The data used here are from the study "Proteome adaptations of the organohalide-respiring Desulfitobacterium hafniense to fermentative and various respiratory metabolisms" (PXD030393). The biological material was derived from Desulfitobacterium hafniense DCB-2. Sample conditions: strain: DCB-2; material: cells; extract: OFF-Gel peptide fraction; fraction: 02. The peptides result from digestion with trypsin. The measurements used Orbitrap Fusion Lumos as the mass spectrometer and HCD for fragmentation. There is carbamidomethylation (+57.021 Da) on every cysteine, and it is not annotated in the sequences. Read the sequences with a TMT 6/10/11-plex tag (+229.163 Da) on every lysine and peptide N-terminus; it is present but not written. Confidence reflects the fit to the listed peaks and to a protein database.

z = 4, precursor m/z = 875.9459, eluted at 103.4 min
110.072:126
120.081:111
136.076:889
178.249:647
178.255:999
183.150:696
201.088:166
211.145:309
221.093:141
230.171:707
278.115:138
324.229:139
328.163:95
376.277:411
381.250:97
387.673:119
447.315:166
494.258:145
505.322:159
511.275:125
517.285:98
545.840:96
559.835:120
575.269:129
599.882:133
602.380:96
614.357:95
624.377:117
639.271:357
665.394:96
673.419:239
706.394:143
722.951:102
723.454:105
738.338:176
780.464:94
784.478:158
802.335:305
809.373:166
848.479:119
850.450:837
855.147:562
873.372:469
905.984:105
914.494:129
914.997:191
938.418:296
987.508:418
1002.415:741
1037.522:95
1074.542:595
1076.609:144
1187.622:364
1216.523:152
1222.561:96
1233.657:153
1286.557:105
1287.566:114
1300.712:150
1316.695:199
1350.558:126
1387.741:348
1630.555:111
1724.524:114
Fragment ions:
376.28: y1 +K
505.32: y2 +E
706.39: y4 +SN
850.45: y6 +GS
987.51: y7 +H
494.26: y7²⁺
1074.54: y8 +S
1187.62: y9 +I
1300.71: y10 +I
1387.74: y11 +S
914.49: y16²⁺
639.27: b3 +M(ox)M(ox)D
802.34: b4 +Y
873.37: b5 +A
1002.42: b6 +E
1350.56: b10
905.98: y16-NH3²⁺
575.27: b3-CH4SO
738.34: b4-CH4SO
809.37: b5-CH4SO
938.42: b6-CH4SO
1286.56: b10-CH4SO
183.15: internal-PL-CO
201.09: internal-AE
211.15: internal-PL
221.09: internal-YG
278.12: internal-YGG
324.23: internal-PLL
328.16: internal-GVNG
381.25: internal-PLLG
110.07: immonium H
136.08: immonium Y
230.17: whole tag
915.00: y16²⁺ 13C
1287.57: b10-CH4SO 13C
ID: M(ox)M(ox)DYAEYGGAPLLGVNGISIISHGSSNEK
P(correct): 99%
Mods: oxidation on M1 and oxidation on M2
Chemical formula: C146[13C]8H244N36[15N]2O50S2
Theoretical neutral mass: 3499.7369 Da
Error: +5.0 ppm
Explained intensity: 66%
Cleavages seen: 15 of 28
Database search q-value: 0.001
Neutral mass: 3499.754 Da